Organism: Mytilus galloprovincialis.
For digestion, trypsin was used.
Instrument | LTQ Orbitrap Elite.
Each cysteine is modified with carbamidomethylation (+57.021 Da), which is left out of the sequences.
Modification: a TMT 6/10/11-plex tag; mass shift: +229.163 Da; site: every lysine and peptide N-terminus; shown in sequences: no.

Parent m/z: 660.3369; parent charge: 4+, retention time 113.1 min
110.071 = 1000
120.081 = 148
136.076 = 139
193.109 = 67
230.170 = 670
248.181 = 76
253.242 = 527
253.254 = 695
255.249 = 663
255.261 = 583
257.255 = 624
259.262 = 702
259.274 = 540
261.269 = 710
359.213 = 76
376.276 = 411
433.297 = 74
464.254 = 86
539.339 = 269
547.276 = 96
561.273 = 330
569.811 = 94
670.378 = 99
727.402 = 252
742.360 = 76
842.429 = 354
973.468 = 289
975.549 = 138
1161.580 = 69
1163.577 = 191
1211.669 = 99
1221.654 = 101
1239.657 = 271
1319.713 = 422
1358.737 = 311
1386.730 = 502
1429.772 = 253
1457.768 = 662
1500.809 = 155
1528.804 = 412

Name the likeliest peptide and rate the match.
* ESN[+0.9840]GKYTFAAHMDGMYK (95%)

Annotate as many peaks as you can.
376.276 y1+ +K | 539.339 y2+ +Y | 670.378 y3+ +M | 727.402 y4+ +G | 842.429 y5+ +D | 973.468 y6+ +M | 359.213 b1+ +E | 561.273 b3+ +SN[+0.9840] | 975.549 b5+ +GK | 569.811 b6++ +Y | 1239.657 b7+ +T | 1386.730 b8+ +F | 1457.768 b9+ +A | 1528.804 b10+ +A | 1221.654 b7-H2O+ | 1211.669 a7+ | 1358.737 a8+ | 1429.772 a9+ | 1500.809 a10+ | 110.071 H immonium | 120.081 F immonium | 136.076 Y immonium | 230.170 tag ion